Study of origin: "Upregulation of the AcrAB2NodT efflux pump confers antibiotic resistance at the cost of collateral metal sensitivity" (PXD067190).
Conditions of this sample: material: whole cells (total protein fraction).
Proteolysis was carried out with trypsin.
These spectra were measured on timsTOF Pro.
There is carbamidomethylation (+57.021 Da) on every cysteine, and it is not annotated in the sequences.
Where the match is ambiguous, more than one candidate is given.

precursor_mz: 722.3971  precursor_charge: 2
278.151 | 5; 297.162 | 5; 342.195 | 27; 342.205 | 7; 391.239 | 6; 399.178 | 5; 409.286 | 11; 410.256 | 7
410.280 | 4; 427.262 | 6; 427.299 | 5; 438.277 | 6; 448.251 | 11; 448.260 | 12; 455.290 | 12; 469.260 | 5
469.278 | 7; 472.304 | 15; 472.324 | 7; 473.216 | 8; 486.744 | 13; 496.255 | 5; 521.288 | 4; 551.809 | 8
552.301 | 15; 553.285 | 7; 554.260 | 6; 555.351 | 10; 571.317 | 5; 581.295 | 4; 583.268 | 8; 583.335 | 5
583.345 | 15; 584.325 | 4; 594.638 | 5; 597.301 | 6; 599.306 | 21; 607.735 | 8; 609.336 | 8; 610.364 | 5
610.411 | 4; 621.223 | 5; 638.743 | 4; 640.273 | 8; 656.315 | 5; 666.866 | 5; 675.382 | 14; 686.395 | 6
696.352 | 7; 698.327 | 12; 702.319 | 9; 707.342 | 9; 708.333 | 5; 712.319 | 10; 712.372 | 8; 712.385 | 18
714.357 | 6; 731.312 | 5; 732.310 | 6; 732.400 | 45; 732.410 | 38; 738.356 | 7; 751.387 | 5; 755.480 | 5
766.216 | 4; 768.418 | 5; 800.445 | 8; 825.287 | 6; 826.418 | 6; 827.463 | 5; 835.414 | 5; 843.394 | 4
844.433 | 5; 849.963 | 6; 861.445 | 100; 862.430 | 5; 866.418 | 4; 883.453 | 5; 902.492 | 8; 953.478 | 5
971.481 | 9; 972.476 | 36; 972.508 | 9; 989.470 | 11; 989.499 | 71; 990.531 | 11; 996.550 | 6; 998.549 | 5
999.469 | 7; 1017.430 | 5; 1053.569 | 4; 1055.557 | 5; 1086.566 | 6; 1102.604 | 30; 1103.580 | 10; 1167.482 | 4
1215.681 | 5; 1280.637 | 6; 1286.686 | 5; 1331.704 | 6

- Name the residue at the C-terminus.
  K, lysine.

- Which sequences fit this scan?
  1. LDLIQEGNIGLMK 99%

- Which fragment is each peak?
  278.151 -> y2 | 391.239 -> y3 | 448.260 -> y4 | 675.382 -> y6 | 732.410 -> y7 | 861.445 -> y8 | 989.499 -> y9 | 1102.604 -> y10 | 551.809 -> y10^2+ | 1215.681 -> y11 | 342.205 -> b3 | 455.290 -> b4 | 583.345 -> b5 | 712.385 -> b6 | 883.453 -> b8 | 996.550 -> b9 | 1053.569 -> b10 | 844.433 -> y8-NH3 | 971.481 -> y9-H2O | 972.476 -> y9-NH3 | 486.744 -> y9-NH3^2+ | 751.387 -> b7-H2O | 866.418 -> b8-NH3 | 1280.637 -> b12-NH3 | 555.351 -> a5

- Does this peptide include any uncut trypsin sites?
  It has none.

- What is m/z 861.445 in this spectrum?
  The signal at m/z 861.445 corresponds to y8, namely the last 8 residues (EGNIGLMK), charge 1+.